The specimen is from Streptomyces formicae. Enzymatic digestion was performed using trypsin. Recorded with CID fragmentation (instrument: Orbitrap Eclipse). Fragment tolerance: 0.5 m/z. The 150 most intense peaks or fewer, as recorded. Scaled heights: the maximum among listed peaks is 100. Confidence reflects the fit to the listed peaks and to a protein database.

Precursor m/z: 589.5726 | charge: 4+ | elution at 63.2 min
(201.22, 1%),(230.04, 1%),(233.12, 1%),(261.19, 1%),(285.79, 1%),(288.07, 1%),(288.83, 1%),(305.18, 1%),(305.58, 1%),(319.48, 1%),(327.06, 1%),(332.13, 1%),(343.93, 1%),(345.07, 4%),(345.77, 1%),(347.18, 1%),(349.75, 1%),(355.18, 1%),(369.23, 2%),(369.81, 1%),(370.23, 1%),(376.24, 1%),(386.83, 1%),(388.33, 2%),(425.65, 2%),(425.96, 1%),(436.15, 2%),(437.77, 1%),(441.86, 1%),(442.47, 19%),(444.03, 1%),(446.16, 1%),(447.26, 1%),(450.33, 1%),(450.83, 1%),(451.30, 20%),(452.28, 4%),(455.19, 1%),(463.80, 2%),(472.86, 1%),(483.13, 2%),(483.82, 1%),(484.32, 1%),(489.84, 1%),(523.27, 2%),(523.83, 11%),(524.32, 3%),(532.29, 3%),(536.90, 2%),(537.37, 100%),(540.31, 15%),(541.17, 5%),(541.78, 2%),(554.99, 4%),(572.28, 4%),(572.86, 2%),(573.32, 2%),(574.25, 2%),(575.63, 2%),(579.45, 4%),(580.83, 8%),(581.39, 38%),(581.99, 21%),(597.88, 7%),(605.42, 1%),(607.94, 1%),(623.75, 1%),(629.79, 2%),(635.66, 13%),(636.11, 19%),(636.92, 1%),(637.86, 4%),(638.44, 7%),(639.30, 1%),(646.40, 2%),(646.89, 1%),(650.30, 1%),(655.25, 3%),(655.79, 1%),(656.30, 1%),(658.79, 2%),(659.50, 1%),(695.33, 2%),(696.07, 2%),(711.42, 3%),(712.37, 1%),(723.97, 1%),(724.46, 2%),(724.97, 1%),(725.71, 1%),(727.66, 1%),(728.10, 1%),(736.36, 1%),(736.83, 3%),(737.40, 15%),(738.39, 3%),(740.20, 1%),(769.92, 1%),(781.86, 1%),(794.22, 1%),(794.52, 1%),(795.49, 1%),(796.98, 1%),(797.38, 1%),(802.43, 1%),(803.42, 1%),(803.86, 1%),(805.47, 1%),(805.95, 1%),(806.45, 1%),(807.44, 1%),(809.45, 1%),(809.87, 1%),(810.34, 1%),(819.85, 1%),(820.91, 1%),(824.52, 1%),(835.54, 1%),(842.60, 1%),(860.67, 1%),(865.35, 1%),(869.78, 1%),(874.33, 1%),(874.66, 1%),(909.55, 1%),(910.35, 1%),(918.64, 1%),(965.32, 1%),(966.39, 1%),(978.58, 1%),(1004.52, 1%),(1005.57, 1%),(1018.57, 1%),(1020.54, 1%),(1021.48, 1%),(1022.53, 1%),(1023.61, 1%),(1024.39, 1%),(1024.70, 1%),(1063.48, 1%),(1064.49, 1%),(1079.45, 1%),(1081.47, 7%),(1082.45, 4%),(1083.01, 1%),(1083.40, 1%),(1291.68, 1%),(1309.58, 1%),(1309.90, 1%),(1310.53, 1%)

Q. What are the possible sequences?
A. (+304.21)-MSDVGDGDIDYK(+304.21)K(+304.21)
ID confidence: 99%

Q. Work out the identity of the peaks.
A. y4^2 (581.39), y1 (451.30), y2^2 (442.47), b4 (737.40), y9^3 (540.31), y3^2 (523.83), b8 (1081.47), b9^2 (597.88), y5^2 (637.86), b8 M+1 (1082.45), y1 M+1 (452.28), b8-H2O^2 (532.29), b10^2 (655.25), b4 M+1 (738.39), b11^2 (736.83), b10-H2O^2 (646.40), b4^2 (369.23), b1 (436.15)

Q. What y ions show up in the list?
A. y1, y2, y3, y4, y5 and y9.

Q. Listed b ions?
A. b1, b4, b8, b9, b10 and b11.

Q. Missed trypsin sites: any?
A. missed=1; after K12.

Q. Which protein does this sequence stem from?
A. Xylose isomerase-like TIM barrel domain-containing protein (KY5_6940, A0A291QK58), residues 293 to 305.